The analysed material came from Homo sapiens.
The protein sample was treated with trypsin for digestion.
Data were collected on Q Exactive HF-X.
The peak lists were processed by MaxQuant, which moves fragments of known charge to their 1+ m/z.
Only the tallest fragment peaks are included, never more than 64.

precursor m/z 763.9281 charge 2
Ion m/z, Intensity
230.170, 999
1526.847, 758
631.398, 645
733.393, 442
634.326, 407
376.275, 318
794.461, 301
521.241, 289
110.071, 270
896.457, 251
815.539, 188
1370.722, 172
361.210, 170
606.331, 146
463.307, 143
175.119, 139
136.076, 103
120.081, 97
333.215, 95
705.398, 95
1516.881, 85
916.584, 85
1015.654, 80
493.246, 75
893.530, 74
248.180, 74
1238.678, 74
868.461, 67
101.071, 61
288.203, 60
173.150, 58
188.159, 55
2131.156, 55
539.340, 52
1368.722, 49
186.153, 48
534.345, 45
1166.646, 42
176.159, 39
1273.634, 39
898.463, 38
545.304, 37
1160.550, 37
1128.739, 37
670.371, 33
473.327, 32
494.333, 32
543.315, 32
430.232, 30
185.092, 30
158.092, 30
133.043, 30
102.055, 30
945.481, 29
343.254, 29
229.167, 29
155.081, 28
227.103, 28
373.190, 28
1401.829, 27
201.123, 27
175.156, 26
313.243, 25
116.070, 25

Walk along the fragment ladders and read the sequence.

Since the precursor at m/z 763.9281 has charge 2+, its neutral mass is 1525.842 Da.

The y series goes from the C-terminus, and its starting value is water plus a proton (19.018):
y1 376.275: +357.257 = K(+229.16)
y2 463.307: +87.032 = S
y3 534.345: +71.038 = A
y4 631.398: +97.053 = P
y5 794.461: +163.063 = Y
y6 893.530: +99.069 = V
y8 1166.646: +273.116 = possibly C(+57.02) + L/I, or S + W (order not shown)
The whole peptide (MH+) lies 360.20 above the last y ion, matching M with the terminal +229.16

From the N-terminus, the b series, with one proton (1.007) as its origin:
b1 361.210: +360.203 = M with the terminal +229.16
b2 521.241: +160.031 = C(+57.02)
b3 634.326: +113.085 = L/I
b4 733.393: +99.067 = V
b5 896.457: +163.064 = Y

Sequence matched: (tmt)-MC(cam)LVYPASK(tmt) (theoretical mass 1525.840 Da). Caveat: nothing in these steps tells L from I.

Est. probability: 99%
Ions assigned: 133.043 immonium C(cam), 136.076 immonium Y, 230.170 cleaved tag, 333.215 a1, 361.210 b1, 373.190 int C(cam)LV, 376.275 y1, 463.307 y2, 493.246 a2, 521.241 b2, 534.345 y3, 606.331 a3, 631.398 y4, 634.326 b3, 705.398 a4, 733.393 b4, 794.461 y5, 868.461 a5, 893.530 y6, 896.457 b5, 1166.646 y8, 1526.847 precursor